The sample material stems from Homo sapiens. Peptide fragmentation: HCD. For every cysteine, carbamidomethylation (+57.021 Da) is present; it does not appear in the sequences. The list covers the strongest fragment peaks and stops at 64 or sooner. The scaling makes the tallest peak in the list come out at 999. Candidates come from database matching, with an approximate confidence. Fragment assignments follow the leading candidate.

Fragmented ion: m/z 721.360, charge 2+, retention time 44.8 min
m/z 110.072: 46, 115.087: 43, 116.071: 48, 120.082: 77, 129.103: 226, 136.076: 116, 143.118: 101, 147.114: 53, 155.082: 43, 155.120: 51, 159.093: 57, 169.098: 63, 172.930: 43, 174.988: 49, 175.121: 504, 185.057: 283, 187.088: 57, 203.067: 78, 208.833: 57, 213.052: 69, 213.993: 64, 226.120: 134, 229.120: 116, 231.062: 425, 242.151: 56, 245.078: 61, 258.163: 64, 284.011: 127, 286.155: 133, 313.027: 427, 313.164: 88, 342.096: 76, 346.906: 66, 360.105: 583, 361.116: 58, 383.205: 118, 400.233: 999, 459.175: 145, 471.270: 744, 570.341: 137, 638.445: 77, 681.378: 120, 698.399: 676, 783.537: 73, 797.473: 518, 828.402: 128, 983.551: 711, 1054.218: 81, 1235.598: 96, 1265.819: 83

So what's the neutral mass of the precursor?
(m/z − 1.00728) × 2 = 1440.705 Da.

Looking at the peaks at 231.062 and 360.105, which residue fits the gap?
A residue mass of 129.043, that of glutamate (E), matches the observed gap of 129.043.

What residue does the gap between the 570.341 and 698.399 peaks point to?
The match is glutamine (Q): gap 128.058, residue mass 128.059.

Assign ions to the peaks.
m/z 175.12: y1
m/z 400.23: y3
m/z 471.27: y4
m/z 570.34: y5
m/z 698.40: y6
m/z 797.47: y7
m/z 983.55: y8
m/z 231.06: b2
m/z 360.11: b3
m/z 459.18: b4
m/z 286.16: y2-NH3
m/z 383.21: y3-NH3
m/z 681.38: y6-NH3
m/z 213.05: b2-H2O
m/z 342.10: b3-H2O
m/z 203.07: a2
m/z 169.10: int(AP)
m/z 226.12: int(PQ)
m/z 229.12: int(EV)
m/z 245.08: int(DE)
m/z 159.09: immonium W

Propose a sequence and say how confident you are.
* DDEVWVQVAPQR | very strong, 99%

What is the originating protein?
Kelch repeat and BTB domain-containing protein 7 (KBTBD7, Q8WVZ9), residues 664 to 675.

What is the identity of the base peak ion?
m/z 400.233: y3, the last 3 residues (PQR), charge 1+.